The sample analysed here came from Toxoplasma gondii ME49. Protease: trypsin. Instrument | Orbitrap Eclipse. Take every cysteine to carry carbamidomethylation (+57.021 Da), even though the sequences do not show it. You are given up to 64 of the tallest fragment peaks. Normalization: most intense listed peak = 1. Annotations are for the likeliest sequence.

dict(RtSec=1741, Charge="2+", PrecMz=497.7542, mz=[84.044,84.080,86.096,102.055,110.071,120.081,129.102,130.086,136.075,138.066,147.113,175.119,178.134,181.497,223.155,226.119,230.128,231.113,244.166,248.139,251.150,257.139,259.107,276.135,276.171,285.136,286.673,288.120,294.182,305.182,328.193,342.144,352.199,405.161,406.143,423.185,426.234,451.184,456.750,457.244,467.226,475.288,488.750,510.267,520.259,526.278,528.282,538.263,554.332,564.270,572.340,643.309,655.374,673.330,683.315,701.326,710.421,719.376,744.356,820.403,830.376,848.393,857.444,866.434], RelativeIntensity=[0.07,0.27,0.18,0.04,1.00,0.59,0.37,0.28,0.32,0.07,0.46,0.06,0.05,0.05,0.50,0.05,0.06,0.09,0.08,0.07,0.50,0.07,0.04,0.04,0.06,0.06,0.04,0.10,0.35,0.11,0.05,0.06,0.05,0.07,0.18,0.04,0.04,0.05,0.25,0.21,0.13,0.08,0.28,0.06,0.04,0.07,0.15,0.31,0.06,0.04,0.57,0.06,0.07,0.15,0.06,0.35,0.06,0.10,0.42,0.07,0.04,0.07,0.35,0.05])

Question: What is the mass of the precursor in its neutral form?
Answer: (m/z − 1.00728) × 2 = 993.494 Da.

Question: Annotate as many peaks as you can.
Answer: 147.11 y1+ +K, 305.18 y3+ +SA, 475.29 y5+ +GL, 572.34 y6+ +P, 286.67 y6++, 719.38 y7+ +M[+15.9949], 866.43 y8+ +F, 276.14 b2+ +QF, 848.39 b8+, 129.10 y1-H2O+, 130.09 y1-NH3+, 554.33 y6-H2O+, 655.37 y7-CH4SO+, 259.11 b2-NH3+, 405.16 b3-H2O+, 406.14 b3-NH3+, 830.38 b8-H2O+, 248.14 a2+, 820.40 a8+, 488.75 p-H2O++, 426.23 internal PGLSA, 84.04 imm. Q-NH3, 84.08 imm. K-NH3, 86.10 imm. L/I, 120.08 imm. F

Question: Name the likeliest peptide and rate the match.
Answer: QFM[+15.9949]PGLSAK
Match probability: 99%
Alternative assignments: none close

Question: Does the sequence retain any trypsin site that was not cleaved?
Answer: There are none.